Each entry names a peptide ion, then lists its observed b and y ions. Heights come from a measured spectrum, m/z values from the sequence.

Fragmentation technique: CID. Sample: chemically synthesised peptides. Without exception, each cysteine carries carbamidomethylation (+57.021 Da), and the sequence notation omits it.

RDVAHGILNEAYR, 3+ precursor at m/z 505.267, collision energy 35
  175.119;30 <y1>
  272.135;50 <b2>
  290.154;410 <b5++>
  318.664;999 <b6++>
  338.182;40 <y2>
  371.204;30 <b3>
  375.206;490 <b7++>
  383.198;30 <y6++>
  409.219;160 <y3>
  431.748;330 <b8++>
  439.740;10 <y7++>
  442.241;300 <b4>
  468.251;20 <y8++>
  488.770;120 <b9++>
  536.780;40 <y9++>
  538.262;140 <y4>
  553.291;160 <b10++>
  579.300;180 <b5>
  588.810;100 <b11++>
  621.833;40 <y11++>
  636.321;220 <b6>
  652.305;519 <y5>
  670.341;40 <b12++>
  679.347;20 <y12++>
  749.405;90 <b7>
  765.389;609 <y6>
  862.489;20 <b8>
  878.473;70 <y7>
  935.495;220 <y8>

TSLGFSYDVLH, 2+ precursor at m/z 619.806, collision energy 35
  189.087;20 <b2>
  269.161;30 <y2>
  302.171;40 <b3>
  359.193;90 <b4>
  368.229;10 <y3>
  440.714;50 <y7++>
  483.256;190 <y4>
  506.261;250 <b5>
  525.766;999 <y9++>
  569.282;130 <y10++>
  593.293;120 <b6>
  646.320;280 <y5>
  733.352;919 <y6>
  756.356;30 <b7>
  871.383;40 <b8>
  880.420;410 <y7>
  937.441;969 <y8>
  1050.526;290 <y9>
  1083.536;20 <b10>

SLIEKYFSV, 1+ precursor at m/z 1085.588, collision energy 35
  314.207;20 <b3>
  443.250;140 <b4>
  571.345;140 <b5>
  643.345;140 <y5>
  734.408;779 <b6>
  772.388;150 <y6>
  881.477;999 <b7>
  885.472;80 <y7>
  968.509;549 <b8>

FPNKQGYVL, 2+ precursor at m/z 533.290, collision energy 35
  231.170;120 <y2>
  245.128;60 <b2>
  359.171;20 <b3>
  394.234;40 <y3>
  411.229;20 <y7++>
  418.208;90 <b7++>
  451.255;140 <y4>
  459.756;999 <y8++>
  467.743;490 <b8++>
  487.266;90 <b4>
  579.314;30 <y5>
  615.325;50 <b5>
  672.346;40 <b6>
  707.409;60 <y6>
  821.452;200 <y7>
  835.410;290 <b7>
  918.504;50 <y8>
  934.478;130 <b8>

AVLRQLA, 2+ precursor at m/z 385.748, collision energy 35
  171.113;310 <b2>
  203.139;40 <y2>
  284.197;60 <b3>
  300.695;50 <y5++>
  331.198;20 <y3>
  341.224;839 <b6++>
  350.229;40 <y6++>
  440.298;40 <b4>
  487.299;140 <y4>
  568.357;110 <b5>
  600.383;999 <y5>
  681.441;180 <b6>

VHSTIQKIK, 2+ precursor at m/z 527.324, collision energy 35
  237.135;480 <b2>
  258.679;10 <y4++>
  260.197;50 <y2>
  324.167;70 <b3>
  388.292;50 <y3>
  397.730;20 <b7++>
  409.261;10 <y7++>
  425.214;80 <b4>
  454.272;120 <b8++>
  477.790;480 <y8++>
  516.350;80 <y4>
  538.298;30 <b5>
  629.434;50 <y5>
  666.357;60 <b6>
  730.482;160 <y6>
  794.452;90 <b7>
  817.514;999 <y7>
  907.536;140 <b8>

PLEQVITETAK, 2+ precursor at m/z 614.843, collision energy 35
  211.144;190 <b2>
  218.150;20 <y2>
  275.148;10 <y5++>
  319.198;90 <y3>
  340.187;230 <b3>
  381.224;10 <y7++>
  445.253;20 <y8++>
  448.240;110 <y4>
  468.245;250 <b4>
  509.774;20 <y9++>
  549.288;470 <y5>
  566.316;30 <y10++>
  567.314;350 <b5>
  662.372;759 <y6>
  680.398;170 <b6>
  761.440;430 <y7>
  781.445;60 <b7>
  889.499;470 <y8>
  910.488;50 <b8>
  1011.536;30 <b9>
  1018.542;999 <y9>
  1082.573;30 <b10>
  1131.626;150 <y10>

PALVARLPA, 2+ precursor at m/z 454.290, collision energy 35
  169.097;539 <b2>
  187.108;260 <y2>
  282.181;539 <b3>
  300.192;60 <y3>
  304.698;10 <b6++>
  361.240;60 <b7++>
  370.245;50 <y7++>
  381.250;390 <b4>
  409.766;240 <b8++>
  527.330;999 <y5>
  608.388;100 <b6>
  626.398;809 <y6>
  721.472;440 <b7>
  739.482;969 <y7>
  810.520;150 <y8>

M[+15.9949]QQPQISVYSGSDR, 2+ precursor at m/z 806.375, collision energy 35
  276.101;100 <b2>
  377.178;10 <y3>
  404.160;290 <b3>
  434.199;60 <y4>
  521.231;180 <y5>
  604.799;20 <y11++>
  629.271;40 <b5>
  668.828;50 <y12++>
  684.295;360 <y6>
  742.355;260 <b6>
  783.363;90 <y7>
  829.387;30 <b7>
  870.395;480 <y8>
  928.456;130 <b8>
  983.479;110 <y9>
  1091.519;80 <b9>
  1111.538;20 <y10>
  1178.551;30 <b10>
  1208.591;999 <y11>
  1322.604;10 <b12>
  1336.649;100 <y12>
  1437.631;10 <b13>

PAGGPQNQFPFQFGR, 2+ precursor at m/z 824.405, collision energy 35
  283.140;20 <b4>
  379.209;120 <y3>
  380.193;20 <b5>
  507.267;80 <y4>
  508.251;100 <b6>
  622.294;70 <b7>
  654.336;60 <y5>
  683.339;200 <y11++>
  711.849;130 <y12++>
  740.360;150 <y13++>
  750.353;80 <b8>
  751.389;999 <y6>
  775.879;40 <y14++>
  897.421;140 <b9>
  898.457;480 <y7>
  994.474;10 <b10>
  1026.516;160 <y8>
  1140.558;160 <y9>
  1141.542;90 <b11>
  1268.617;20 <y10>
  1269.601;60 <b12>
  1365.670;70 <y11>
  1416.670;40 <b13>
  1422.691;30 <y12>
  1473.691;20 <b14>
  1479.713;40 <y13>

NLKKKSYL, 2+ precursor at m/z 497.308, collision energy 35
  228.134;67 <b2>
  242.666;112 <b4++>
  295.165;79 <y2>
  306.713;11 <b5++>
  350.229;22 <b6++>
  356.229;45 <b3>
  382.197;45 <y3>
  383.745;157 <y6++>
  431.761;999 <b7++>
  440.287;685 <y7++>
  484.324;56 <b4>
  510.292;90 <y4>
  612.419;79 <b5>
  638.387;247 <y5>
  699.451;34 <b6>
  766.482;292 <y6>
  862.515;67 <b7>
  879.566;22 <y7>